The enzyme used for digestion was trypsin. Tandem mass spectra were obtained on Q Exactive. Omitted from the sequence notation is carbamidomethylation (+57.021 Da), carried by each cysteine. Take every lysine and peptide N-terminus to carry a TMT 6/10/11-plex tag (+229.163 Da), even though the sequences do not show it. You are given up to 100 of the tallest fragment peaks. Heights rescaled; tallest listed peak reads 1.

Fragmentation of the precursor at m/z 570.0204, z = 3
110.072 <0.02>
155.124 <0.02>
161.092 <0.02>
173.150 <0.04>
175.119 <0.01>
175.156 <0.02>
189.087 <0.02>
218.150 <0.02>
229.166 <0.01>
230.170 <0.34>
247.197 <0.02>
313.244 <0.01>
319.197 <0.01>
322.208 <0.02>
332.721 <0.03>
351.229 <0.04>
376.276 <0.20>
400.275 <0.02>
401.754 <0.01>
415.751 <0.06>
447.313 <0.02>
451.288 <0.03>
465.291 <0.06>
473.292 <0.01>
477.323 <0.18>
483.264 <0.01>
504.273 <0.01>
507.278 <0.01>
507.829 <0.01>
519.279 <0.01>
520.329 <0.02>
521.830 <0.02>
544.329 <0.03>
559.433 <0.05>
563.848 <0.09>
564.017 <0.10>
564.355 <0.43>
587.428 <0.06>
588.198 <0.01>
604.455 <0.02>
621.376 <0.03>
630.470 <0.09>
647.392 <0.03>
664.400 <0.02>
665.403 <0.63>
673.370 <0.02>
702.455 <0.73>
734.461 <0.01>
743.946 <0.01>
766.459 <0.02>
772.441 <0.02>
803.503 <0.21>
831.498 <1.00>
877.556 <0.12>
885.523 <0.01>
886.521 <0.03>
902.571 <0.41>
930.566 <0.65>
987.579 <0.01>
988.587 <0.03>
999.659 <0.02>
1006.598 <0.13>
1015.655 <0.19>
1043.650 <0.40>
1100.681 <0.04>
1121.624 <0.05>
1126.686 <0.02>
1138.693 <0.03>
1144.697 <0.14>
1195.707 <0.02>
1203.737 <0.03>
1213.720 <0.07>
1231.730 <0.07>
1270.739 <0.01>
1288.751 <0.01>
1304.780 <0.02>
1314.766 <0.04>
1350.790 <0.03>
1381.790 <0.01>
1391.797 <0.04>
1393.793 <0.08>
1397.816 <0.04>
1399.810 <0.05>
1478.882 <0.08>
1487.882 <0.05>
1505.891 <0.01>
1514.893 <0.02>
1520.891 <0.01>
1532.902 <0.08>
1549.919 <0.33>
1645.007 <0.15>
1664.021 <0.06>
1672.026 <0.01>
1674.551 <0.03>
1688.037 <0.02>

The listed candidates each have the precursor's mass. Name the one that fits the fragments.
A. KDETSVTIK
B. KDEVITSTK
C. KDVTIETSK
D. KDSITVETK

Candidate B: KDEVITSTK. Compare the matched b and y ions: 7 for A, 14 for B, 9 for C and 8 for D.

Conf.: 99%
Peak annotations: 161.092 [internal-TS-CO], 189.087 [internal-TS], 230.170 [intact tag], 376.276 [y1], 477.323 [y2], 559.433 [a1], 563.848 [b6-H2O^2], 564.017 [precursor-H2O^3], 564.355 [y3], 587.428 [b1], 647.392 [y4-H2O], 665.403 [y4], 702.455 [b2], 803.503 [a3], 831.498 [b3], 877.556 [y6], 902.571 [a4], 930.566 [b4], 988.587 [y7-H2O], 1006.598 [y7], 1015.655 [a5], 1043.650 [b5], 1121.624 [y8], 1126.686 [b6-H2O], 1144.697 [b6], 1203.737 [a7], 1213.720 [b7-H2O], 1231.730 [b7], 1314.766 [b8-H2O]